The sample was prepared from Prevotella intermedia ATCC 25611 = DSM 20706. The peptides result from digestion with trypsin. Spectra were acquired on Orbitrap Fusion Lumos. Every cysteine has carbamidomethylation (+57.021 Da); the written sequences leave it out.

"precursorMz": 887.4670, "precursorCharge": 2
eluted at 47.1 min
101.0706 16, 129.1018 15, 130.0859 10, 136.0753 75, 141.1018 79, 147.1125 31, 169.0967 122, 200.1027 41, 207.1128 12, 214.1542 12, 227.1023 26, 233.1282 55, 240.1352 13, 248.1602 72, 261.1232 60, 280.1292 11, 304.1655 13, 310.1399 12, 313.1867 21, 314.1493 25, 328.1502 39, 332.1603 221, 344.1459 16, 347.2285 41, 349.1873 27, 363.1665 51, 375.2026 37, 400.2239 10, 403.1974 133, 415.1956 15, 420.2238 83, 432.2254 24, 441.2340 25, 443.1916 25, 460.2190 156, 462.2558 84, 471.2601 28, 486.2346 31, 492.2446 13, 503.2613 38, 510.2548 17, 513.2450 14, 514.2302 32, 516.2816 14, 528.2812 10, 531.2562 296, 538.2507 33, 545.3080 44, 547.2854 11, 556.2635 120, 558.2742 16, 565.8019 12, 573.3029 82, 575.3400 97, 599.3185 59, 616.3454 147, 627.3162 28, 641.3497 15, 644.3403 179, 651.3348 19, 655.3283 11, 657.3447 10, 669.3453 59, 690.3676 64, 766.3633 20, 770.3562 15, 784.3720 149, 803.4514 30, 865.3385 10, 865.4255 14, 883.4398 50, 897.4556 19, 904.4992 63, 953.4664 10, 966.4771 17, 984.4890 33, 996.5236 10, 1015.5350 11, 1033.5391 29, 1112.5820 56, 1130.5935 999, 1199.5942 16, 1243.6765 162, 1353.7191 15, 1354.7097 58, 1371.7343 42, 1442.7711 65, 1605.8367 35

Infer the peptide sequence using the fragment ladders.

The precursor at m/z 887.4670, charge 2+, has a neutral mass of 1772.919 Da.

y ladder (C-terminus first), start = water + proton (19.018):
y1 147.1125: +128.0947 = K
y2 248.1602: +101.0477 = T
y3 347.2285: +99.0683 = V
y4 462.2558: +115.0273 = D
y5 575.3400: +113.0842 = L/I
y6 690.3676: +115.0276 = D
y7 803.4514: +113.0838 = L/I
y8 904.4992: +101.0478 = T
y9 1033.5391: +129.0399 = E
y10 1130.5935: +97.0544 = P
y11 1243.6765: +113.0830 = L/I
y12 1371.7343: +128.0578 = Q
y13 1442.7711: +71.0368 = A
y14 1605.8367: +163.0656 = Y
Remaining mass between the last y ion and MH+: 168.09 = possibly A + P (order not shown)

Series: b; read from: N-terminus; start: a proton (1.007):
b2 169.0967: +168.0894 = possibly A + P (order not shown)
b3 332.1603: +163.0636 = Y
b4 403.1974: +71.0371 = A
b5 531.2562: +128.0588 = Q
b6 644.3403: +113.0841 = L/I
b(n) 1199.5942: +555.2539 = an unassigned stretch

Combined: {168.0894}YAQLPETLDLDVTK. These steps give only the mass of each gap. Mass does not tell L from I, so L stands for either.

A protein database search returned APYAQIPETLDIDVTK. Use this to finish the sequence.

168.0894: AP, 168.090 by calculation
Calculated mass 1772.920 Da; observed 1772.919 Da.

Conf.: almost certain
Assigned peaks:
| m/z | ion |
|---|---|
| 101.07 | imm Q |
| 129.10 | y1-H2O |
| 130.09 | y1-NH3 |
| 136.08 | imm Y |
| 141.10 | a2 |
| 147.11 | y1 |
| 169.10 | b2 |
| 200.10 | int(AQ) |
| 227.10 | int(PE) |
| 233.13 | int(PY-CO) |
| 248.16 | y2 |
| 261.12 | int(PY) |
| 304.17 | a3 |
| 310.14 | int(PET-H2O) |
| 313.19 | int(AQI) |
| 314.15 | b3-H2O |
| 328.15 | int(PET) |
| 332.16 | b3 |
| 344.15 | int(DID) |
| 347.23 | y3 |
| 363.17 | int(YAQ) |
| 375.20 | a4 |
| 403.20 | b4 |
| 441.23 | int(IPET) |
| 460.22 | int(PYAQ) |
| 462.26 | y4 |
| 503.26 | a5 |
| 513.25 | b5-H2O |
| 514.23 | b5-NH3 |
| 531.26 | b5 |
| 556.26 | int(PETLD) |
| 565.80 | y10++ |
| 573.30 | int(PYAQI) |
| 575.34 | y5 |
| 616.35 | a6 |
| 627.32 | b6-NH3 |
| 644.34 | b6 |
| 669.35 | int(PETLDI) |
| 690.37 | y6 |
| 803.45 | y7 |
| 904.50 | y8 |
| 953.47 | b9-H2O |
| 1015.54 | y9-H2O |
| 1033.54 | y9 |
| 1112.58 | y10-H2O |
| 1130.59 | y10 |
| 1199.59 | b11 |
| 1243.68 | y11 |
| 1353.72 | y12-H2O |
| 1354.71 | y12-NH3 |
| 1371.73 | y12 |
| 1442.77 | y13 |
| 1605.84 | y14 |